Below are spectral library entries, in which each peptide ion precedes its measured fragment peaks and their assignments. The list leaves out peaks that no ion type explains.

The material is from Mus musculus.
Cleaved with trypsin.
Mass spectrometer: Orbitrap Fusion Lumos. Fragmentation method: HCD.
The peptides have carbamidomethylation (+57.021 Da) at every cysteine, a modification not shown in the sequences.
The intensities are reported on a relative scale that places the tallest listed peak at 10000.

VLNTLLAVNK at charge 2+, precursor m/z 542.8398
- 985.601 972 <y9>
- 872.513 7085 <y8>
- 855.498 1234 <y8-17>
- 854.502 1033 <y8-18>
- 758.477 1671 <y7>
- 657.429 1902 <y6>
- 442.267 567 <LNTL internal>
- 431.259 2581 <y4>
- 428.250 999 <b4>
- 360.224 1414 <y3>
- 329.180 793 <LNT internal>
- 311.171 605 <LNT-18 internal>
- 261.155 1638 <y2>
- 213.159 4199 <b2>
- 185.164 10000 <a2>
- 147.112 1194 <y1>
- 130.086 669 <y1-17>
- 129.102 4124 <y1-18>
Confidence: 0.99

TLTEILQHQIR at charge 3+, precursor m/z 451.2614
- 907.549 1882 <y7>
- 794.464 3701 <y6>
- 681.380 4414 <y5>
- 664.357 726 <y5-17>
- 569.323 1243 <y9^2>
- 553.321 3389 <y4>
- 509.795 486 <y8-18^2>
- 454.277 931 <y7^2>
- 416.260 867 <y3>
- 397.734 638 <y6^2>
- 355.232 424 <ILQ internal>
- 344.181 1154 <LTE internal>
- 332.683 588 <y5-17^2>
- 326.173 414 <LTE-18 internal>
- 288.203 956 <y2>
- 277.164 360 <y4^2>
- 215.138 2466 <b2>
- 197.128 966 <b2-18>
- 187.143 10000 <a2>
- 175.118 1548 <y1>
Confidence: 0.98